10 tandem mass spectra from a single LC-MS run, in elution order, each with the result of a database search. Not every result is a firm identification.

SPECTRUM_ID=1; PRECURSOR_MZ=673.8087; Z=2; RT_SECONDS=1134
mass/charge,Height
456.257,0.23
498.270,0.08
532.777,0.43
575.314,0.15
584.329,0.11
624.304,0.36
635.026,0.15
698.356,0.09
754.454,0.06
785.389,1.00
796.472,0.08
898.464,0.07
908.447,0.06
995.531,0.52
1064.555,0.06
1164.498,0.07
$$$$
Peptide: SPS[Phospho]PISNQPSPR [very likely, 95%] or S[Phospho]PSPISNQPSPR [long shot, 5%]
Assigned peaks (top candidate):
mz,ion
456.257,y4
698.356,y6
785.389,y7
898.464,y8
995.531,y9
498.270,y9^2
1064.555,y10-98
532.777,y10-98^2

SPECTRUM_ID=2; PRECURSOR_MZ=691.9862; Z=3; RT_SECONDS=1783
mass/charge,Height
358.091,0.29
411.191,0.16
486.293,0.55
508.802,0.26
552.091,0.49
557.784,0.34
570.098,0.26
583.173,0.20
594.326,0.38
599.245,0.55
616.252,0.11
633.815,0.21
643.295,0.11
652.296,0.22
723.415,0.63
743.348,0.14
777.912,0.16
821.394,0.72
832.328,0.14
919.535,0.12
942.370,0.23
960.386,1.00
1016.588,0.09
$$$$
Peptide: KDNEESEQPPVPGT[Phospho]PTLR [very likely, 90%]
Assigned peaks:
mz,ion
821.394,y7
411.191,y7^2
557.784,y10^2
616.252,b5
832.328,b7
960.386,b8
723.415,y7-98
919.535,y9-98
1016.588,y10-98
508.802,y10-98^2
942.370,b8-18

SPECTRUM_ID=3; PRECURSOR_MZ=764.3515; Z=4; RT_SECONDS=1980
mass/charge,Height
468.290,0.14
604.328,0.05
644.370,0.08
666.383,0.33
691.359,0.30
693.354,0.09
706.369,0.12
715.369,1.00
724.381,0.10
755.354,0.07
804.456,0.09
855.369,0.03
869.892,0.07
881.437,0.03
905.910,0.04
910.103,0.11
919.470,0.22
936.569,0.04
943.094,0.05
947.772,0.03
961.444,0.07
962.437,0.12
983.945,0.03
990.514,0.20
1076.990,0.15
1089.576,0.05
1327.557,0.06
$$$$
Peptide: VESEESGDEEGKKHSS[Phospho]GIVADLSEQSLK [long shot, 15%] or VESEESGDEEGKKHS[Phospho]SGIVADLSEQSLK [long shot, 15%] or VESEES[Phospho]GDEEGKKHSSGIVADLSEQSLK [long shot, 15%] or VES[Phospho]EESGDEEGKKHSSGIVADLSEQSLK [long shot, 15%] or another sequence or form [toss-up, 40%]
Assigned peaks (top candidate):
mz,ion
604.328,y5
691.359,y6
919.470,y8
990.514,y9
1089.576,y10
983.945,b19-98^2
1076.990,b21-98^2

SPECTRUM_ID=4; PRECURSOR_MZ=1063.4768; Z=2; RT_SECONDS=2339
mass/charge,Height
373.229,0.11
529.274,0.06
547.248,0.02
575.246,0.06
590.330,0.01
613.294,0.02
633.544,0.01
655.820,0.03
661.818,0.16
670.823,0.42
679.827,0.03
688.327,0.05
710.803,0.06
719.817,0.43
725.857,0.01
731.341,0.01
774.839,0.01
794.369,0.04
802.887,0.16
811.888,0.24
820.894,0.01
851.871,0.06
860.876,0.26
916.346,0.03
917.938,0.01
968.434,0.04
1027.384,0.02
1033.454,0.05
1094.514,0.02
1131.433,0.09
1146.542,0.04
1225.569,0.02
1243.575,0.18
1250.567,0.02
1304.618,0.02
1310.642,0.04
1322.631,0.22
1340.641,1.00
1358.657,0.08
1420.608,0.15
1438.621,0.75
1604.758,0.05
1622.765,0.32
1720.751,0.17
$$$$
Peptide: EYIPGQPPLSQSSDSS[Phospho]PTR [toss-up, 60%] or EYIPGQPPLSQSSDS[Phospho]SPTR [long shot, 15%] or EYIPGQPPLSQSSDSSPT[Phospho]R [long shot, 10%] or another sequence or form [long shot, 15%]
Assigned peaks (top candidate):
mz,ion
916.346,y8
1131.433,y10
1438.621,y13
719.817,y13^2
1720.751,y16
860.876,y16^2
688.327,b6
529.274,y5-98
731.341,y7-98
1027.384,y9-17
1033.454,y10-98
1146.542,y11-98
1243.575,y12-98
1340.641,y13-98
1420.608,y13-18
670.823,y13-98^2
710.803,y13-18^2
774.839,y14-18^2
1622.765,y16-98
811.888,y16-98^2
851.871,y16-18^2
590.330,internal PGQPPL

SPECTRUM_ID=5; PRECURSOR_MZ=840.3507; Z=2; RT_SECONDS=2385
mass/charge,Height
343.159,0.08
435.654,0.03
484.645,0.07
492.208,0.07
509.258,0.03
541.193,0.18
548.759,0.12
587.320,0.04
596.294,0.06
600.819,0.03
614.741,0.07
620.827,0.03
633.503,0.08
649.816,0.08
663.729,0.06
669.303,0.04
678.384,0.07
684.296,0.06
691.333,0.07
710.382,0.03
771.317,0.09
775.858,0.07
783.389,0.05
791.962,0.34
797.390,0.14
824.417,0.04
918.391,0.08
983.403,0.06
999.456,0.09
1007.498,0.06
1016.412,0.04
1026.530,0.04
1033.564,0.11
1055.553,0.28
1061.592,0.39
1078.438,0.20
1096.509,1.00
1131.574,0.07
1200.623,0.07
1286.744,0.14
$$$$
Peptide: SNT[Phospho]PS[Phospho]PLNLSSTSSK [long shot, 30%] or S[Phospho]NT[Phospho]PSPLNLSSTSSK [long shot, 15%] or S[Phospho]NTPS[Phospho]PLNLSSTSSK [long shot, 15%] or another sequence or form [toss-up, 40%]
Assigned peaks (top candidate):
mz,ion
509.258,y5
596.294,y6
1033.564,y10

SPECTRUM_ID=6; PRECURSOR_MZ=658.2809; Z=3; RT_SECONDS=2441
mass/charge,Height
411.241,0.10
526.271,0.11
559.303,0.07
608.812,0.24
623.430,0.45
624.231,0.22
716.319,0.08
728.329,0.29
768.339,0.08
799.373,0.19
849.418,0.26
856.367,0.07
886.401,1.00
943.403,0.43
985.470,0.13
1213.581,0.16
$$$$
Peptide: SSSMS[Phospho]SIDLVSASDDVHR [toss-up, 50%] or SSSMSS[Phospho]IDLVSASDDVHR [long shot, 30%] or SSS[Phospho]MSSIDLVSASDDVHR [long shot, 10%] or SS[Phospho]SMSSIDLVSASDDVHR [long shot, 5%]
Assigned peaks (top candidate):
mz,ion
411.241,y3
526.271,y4
728.329,y6
799.373,y7
886.401,y8
985.470,y9
1213.581,y11
856.367,y15^2
943.403,y17^2

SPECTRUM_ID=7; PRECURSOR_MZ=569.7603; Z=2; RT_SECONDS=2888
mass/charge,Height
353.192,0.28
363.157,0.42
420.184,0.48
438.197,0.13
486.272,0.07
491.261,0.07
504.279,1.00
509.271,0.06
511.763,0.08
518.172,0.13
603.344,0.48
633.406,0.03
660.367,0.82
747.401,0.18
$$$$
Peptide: [Gln->pyro-Glu]-QLS[Phospho]SGVSEIR [very likely, 85%] or another sequence or form [long shot, 15%]
Assigned peaks:
mz,ion
504.279,y4
603.344,y5
660.367,y6
747.401,y7
486.272,y4-18
438.197,b5-98
518.172,b5-18

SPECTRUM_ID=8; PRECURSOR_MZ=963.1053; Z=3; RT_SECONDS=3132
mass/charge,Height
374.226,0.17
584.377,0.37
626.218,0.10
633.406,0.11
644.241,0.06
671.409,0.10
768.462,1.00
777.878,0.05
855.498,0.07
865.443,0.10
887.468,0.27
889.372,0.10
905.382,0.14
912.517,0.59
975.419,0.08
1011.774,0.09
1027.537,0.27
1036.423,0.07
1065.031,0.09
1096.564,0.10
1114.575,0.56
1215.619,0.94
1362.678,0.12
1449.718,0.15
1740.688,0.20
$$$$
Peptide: MQNNSSPSIS[Phospho]PNTSFTSDGSPSPLGGIK [toss-up, 40%] or MQNNSS[Phospho]PSISPNTSFTSDGSPSPLGGIK [long shot, 35%] or MQNNS[Phospho]SPSISPNTSFTSDGSPSPLGGIK [long shot, 10%] or MQNNSSPS[Phospho]ISPNTSFTSDGSPSPLGGIK [long shot, 5%]
Assigned peaks (top candidate):
mz,ion
584.377,y6
671.409,y7
768.462,y8
855.498,y9
912.517,y10
1027.537,y11
1114.575,y12
1215.619,y13
1362.678,y14
1449.718,y15
1096.564,y12-18
644.241,b6-18

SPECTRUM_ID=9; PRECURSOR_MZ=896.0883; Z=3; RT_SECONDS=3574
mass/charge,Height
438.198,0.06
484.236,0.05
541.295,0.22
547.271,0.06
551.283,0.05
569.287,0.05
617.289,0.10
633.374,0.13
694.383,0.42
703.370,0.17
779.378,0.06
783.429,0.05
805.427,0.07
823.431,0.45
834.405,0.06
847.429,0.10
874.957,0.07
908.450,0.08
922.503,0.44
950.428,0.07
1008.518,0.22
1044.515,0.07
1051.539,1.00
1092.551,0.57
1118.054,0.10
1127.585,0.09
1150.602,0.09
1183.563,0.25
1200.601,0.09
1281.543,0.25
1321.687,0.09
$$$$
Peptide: STFS[Phospho]PAPRPEMPGTVEVESTFLAR [likely, 80%] or another sequence or form [long shot, 20%]
Assigned peaks:
mz,ion
694.383,y6
823.431,y7
922.503,y8
1051.539,y9
1150.602,y10
703.370,y13^2
1008.518,y18^2
1092.551,y20^2
1281.543,b11
805.427,y7-18
1200.601,y22-98^2
1183.563,b11-98

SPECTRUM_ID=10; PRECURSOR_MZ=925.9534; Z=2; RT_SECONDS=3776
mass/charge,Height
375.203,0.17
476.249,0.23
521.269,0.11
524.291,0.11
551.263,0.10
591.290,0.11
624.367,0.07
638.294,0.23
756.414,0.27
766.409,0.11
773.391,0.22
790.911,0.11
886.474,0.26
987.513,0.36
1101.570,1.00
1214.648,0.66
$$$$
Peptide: GPSPSLLNTIS[Phospho]LDTMPK [very likely, 95%]
Assigned peaks:
mz,ion
375.203,y3
476.249,y4
591.290,y5
766.409,b8
773.391,y7-98
886.474,y8-98
987.513,y9-98
1101.570,y10-98
1214.648,y11-98
756.414,y14-98^2
521.269,b6-18

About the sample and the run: Sample: Homo sapiens. This study builds and validates an enrichment method, Response Marker Enrichment Analysis, for inferring the effects of drugs on cancer cells from proteomics data. In this phosphoproteomics set, three acute myeloid leukaemia cell lines (P31/FUJ, MV4-11, HL-60) were treated with cytarabine for 2, 6 or 24 hours or left as controls, in triplicate, to build compound activity marker signatures. Sample details: strain: MV4-11; material: acute myeloid leukaemia cell line cells; health: acute myeloid leukaemia; extract: phosphopeptide enrichment (TiO2). Protease used: trypsin. The measurements were made on Q Exactive.